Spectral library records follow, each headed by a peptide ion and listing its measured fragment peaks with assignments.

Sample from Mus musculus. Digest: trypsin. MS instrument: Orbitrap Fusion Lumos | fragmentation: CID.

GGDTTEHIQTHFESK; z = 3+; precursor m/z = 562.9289
[230.076,0.072] [b3],[234.144,0.194] [y2],[262.150,0.049],[331.124,0.104] [b4],[435.217,0.083]
[486.573,0.086] [y12³⁺],[486.906,0.105] [y12³⁺ iso1],[495.256,0.046] [y8²⁺],[498.261,0.068],[507.239,0.045]
[510.254,0.096] [y4],[518.910,0.124],[522.229,0.209],[524.914,0.253] [y13³⁺],[530.856,0.189]
[531.058,0.120],[531.258,0.070],[531.919,0.088],[532.886,0.119],[534.459,0.203]
[534.659,0.167],[534.859,0.048],[537.861,0.048],[537.919,0.097],[538.061,0.355]
[538.259,0.277],[538.464,0.083],[538.656,0.066],[542.582,0.050],[543.921,0.166] [y14³⁺]
[544.669,0.061],[545.250,0.094],[550.921,0.287],[551.254,0.344],[553.776,0.210]
[556.597,0.097],[556.925,0.765] [precursor-H2O³⁺],[588.285,0.049],[588.616,0.087],[589.267,0.088] [b11²⁺]
[594.283,0.058],[598.949,0.049],[619.302,0.081] [y10-H2O²⁺],[628.305,0.207] [y10²⁺],[635.284,0.076]
[647.315,0.045] [y5],[678.829,0.568] [y11²⁺],[718.314,0.168] [b13-H2O²⁺],[720.347,0.065] [y12-H2O²⁺],[727.320,1.000] [b13²⁺]
[729.353,0.529] [y12²⁺],[732.341,0.058],[748.360,0.133] [y6],[762.331,0.045],[769.360,0.055]
[770.839,0.057] [b14²⁺],[771.337,0.070] [b14²⁺ iso1],[777.860,0.064] [y13-H2O²⁺],[778.363,0.094] [y13-H2O²⁺ iso1],[779.843,0.077]
[780.343,0.095],[786.867,0.422] [y13²⁺],[876.419,0.081] [y7],[978.444,0.058]
Certainty: 99%